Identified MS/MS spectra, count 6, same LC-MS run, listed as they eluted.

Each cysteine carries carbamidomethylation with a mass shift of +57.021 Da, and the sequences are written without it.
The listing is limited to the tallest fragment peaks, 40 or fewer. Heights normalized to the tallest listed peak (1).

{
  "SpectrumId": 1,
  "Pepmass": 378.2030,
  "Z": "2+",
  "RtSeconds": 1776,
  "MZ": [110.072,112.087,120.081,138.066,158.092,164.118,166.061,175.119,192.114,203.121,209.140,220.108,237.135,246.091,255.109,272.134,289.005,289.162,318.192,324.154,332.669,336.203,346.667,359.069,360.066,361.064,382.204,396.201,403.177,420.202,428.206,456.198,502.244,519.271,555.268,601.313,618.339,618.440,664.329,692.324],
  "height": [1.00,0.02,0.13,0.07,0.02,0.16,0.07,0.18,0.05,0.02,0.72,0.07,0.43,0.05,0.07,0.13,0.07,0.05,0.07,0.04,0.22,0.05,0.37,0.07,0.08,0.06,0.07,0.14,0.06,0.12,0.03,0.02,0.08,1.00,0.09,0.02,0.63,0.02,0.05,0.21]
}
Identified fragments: 175.119 y1 +R | 289.162 y2 +N | 420.202 y3 +M | 519.271 y4 +V | 618.339 y5 +V | 237.135 b2 +HV | 336.203 b3 +V | 158.092 y1-NH3 | 272.134 y2-NH3 | 403.177 y3-NH3 | 502.244 y4-NH3 | 601.313 y5-NH3 | 318.192 b3-H2O | 209.140 a2 | 246.091 int(MN) | 110.072 immonium H | 112.087 immonium R-NH3
Best candidate: HVVMNR
Estimated confidence: 99%
Elemental formula: C31H54N12O8S
Backbone bonds with an ion: 5 of 5

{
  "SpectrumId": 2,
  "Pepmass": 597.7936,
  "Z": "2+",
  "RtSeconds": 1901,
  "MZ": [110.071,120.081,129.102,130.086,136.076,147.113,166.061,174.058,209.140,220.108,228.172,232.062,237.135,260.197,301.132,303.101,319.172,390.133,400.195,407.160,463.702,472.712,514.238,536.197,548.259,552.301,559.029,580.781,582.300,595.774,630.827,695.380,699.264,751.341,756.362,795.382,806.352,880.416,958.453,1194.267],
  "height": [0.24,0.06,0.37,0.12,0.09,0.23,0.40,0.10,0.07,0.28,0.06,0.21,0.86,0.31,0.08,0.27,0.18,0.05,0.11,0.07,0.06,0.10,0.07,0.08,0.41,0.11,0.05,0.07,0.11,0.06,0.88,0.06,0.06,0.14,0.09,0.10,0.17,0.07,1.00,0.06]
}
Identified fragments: 147.113 y1 +K | 260.197 y2 +I | 552.301 y4 +YE | 795.382 y6 +NE | 958.453 y7 +Y | 548.259 y8(2+) +H | 237.135 b2 +VH | 400.195 b3 +Y | 514.238 b4 +N | 806.352 b6 +EY | 129.102 y1-H2O | 130.086 y1-NH3 | 209.140 a2 | 301.132 int(HY) | 536.197 int(NEYE) | 110.071 immonium H | 136.076 immonium Y
Best candidate: VHYNEYEIK
Estimated confidence: 99%
Elemental formula: C55H79N13O17
Backbone bonds with an ion: 8 of 8

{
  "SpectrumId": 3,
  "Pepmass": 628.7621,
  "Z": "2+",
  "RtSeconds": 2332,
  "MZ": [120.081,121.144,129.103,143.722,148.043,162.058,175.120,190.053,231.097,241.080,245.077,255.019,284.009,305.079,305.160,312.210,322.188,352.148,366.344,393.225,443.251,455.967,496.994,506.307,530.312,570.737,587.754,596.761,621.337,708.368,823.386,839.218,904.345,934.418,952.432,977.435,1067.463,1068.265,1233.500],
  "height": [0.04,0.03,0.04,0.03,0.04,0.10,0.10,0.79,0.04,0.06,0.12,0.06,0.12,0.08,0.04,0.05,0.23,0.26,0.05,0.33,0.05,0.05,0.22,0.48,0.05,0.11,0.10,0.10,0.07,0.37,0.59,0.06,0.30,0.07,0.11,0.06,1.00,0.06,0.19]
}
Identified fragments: 175.120 y1 +R | 322.188 y2 +F | 393.225 y3 +A | 506.307 y4 +I | 621.337 y5 +D | 708.368 y6 +S | 952.432 y8 +ED | 1067.463 y9 +D | 190.053 b1 +(ac)-M(ox) | 305.079 b2 +D | 305.160 y2-NH3 | 934.418 y8-H2O | 241.080 b2-CH4SO | 162.058 a1 | 596.761 parent-CH4SO(2+) | 245.077 int(DE) | 120.081 immonium F
Best candidate: (ac)-M(ox)DEDSDIAFR
Estimated confidence: 99%
Elemental formula: C51H77N13O22S
Backbone bonds with an ion: 8 of 9

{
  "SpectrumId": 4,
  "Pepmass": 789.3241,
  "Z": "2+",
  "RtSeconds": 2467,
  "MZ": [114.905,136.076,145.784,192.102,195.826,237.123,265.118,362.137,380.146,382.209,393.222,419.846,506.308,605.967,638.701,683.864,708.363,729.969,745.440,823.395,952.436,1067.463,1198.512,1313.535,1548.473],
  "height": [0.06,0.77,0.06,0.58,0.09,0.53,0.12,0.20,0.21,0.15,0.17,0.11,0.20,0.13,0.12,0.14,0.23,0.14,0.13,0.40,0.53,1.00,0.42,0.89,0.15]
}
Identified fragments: 393.222 y3 +AFR | 506.308 y4 +I | 708.363 y6 +SD | 823.395 y7 +D | 952.436 y8 +E | 1067.463 y9 +D | 1198.512 y10 +M | 1313.535 y11 +D | 265.118 b2 +YT | 380.146 b3 +D | 362.137 b3-H2O | 237.123 a2 | 136.076 immonium Y
Best candidate: YTDMDEDSDIAFR
Estimated confidence: 99%
Elemental formula: C66H96N16O27S
Backbone bonds with an ion: 8 of 12

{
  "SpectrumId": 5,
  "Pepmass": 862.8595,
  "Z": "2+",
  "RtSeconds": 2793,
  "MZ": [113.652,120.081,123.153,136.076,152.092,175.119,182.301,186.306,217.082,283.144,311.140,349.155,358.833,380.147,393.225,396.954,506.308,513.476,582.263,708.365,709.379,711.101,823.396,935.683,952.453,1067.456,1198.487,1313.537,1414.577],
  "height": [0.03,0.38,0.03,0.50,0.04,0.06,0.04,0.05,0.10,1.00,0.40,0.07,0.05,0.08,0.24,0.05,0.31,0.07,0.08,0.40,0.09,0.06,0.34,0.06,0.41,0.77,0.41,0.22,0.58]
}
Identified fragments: 175.119 y1 +R | 393.225 y3 +AF | 506.308 y4 +I | 708.365 y6 +SD | 823.396 y7 +D | 952.453 y8 +E | 1067.456 y9 +D | 1198.487 y10 +M | 1313.537 y11 +D | 1414.577 y12 +T | 311.140 b2 +FY | 283.144 a2 | 217.082 int(TD) | 380.147 int(YTD) | 120.081 immonium F | 136.076 immonium Y
Best candidate: FYTDMDEDSDIAFR
Estimated confidence: 99%
Elemental formula: C75H105N17O28S
Backbone bonds with an ion: 10 of 13

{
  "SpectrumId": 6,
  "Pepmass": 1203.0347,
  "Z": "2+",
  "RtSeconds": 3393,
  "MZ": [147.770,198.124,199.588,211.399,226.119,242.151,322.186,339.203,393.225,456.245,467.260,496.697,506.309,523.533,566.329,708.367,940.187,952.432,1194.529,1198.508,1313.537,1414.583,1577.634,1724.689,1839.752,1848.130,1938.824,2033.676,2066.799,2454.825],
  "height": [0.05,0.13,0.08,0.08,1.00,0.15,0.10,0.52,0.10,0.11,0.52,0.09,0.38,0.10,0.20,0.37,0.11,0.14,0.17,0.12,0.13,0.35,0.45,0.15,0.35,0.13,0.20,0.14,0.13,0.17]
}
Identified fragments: 322.186 y2 +FR | 393.225 y3 +A | 506.309 y4 +I | 708.367 y6 +SD | 952.432 y8 +ED | 1198.508 y10 +MD | 1313.537 y11 +D | 1414.583 y12 +T | 1577.634 y13 +Y | 1724.689 y14 +F | 1839.752 y15 +D | 1938.824 y16 +V | 226.119 b2 +PQ | 339.203 b3 +L | 467.260 b4 +Q | 566.329 b5 +V | 198.124 a2 | 1194.529 parent-NH3(2+) | 242.151 int(QL) | 456.245 int(LQVD)
Best candidate: PQLQVDFYTDMDEDSDIAFR
Estimated confidence: 99%
Elemental formula: C105H153N25O38S
Backbone bonds with an ion: 14 of 19

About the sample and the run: This sample is of Homo sapiens origin. Fragmentation: HCD.